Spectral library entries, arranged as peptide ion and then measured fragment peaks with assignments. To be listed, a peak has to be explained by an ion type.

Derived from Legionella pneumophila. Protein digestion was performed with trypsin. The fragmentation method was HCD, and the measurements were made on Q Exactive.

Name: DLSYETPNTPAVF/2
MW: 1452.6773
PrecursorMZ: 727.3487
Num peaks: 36
120.081 70 imm F
136.076 66 imm Y
141.103 13 internal-PA-CO
166.087 74 y1
169.097 48 internal-PA
171.113 10 internal-AV
201.124 100 a2
212.103 16 internal-PN
223.108 22 internal-SY-CO
229.119 54 b2
251.103 19 internal-SY
252.135 7 internal-TPA-H2O
265.155 37 y2
268.166 38 internal-PAV
270.145 12 internal-TPA
293.114 11 internal-YE
295.140 12 internal-TPN-H2O
298.140 28 b3-H2O
313.151 45 internal-TPN
316.151 24 b3
369.214 7 internal-TPAV
380.146 11 internal-SYE
394.161 10 internal-YET
414.199 11 internal-TPNT
433.245 46 y4
461.204 12 b4-H2O
481.242 30 internal-PNTPA
580.310 25 internal-PNTPAV
608.258 8 b5
691.295 12 b6-H2O
709.306 13 b6
745.389 24 y7
846.438 9 y8
1003.439 13 b9-H2O
1021.449 12 b9
1171.530 8 b11-H2O
Confidence: 99%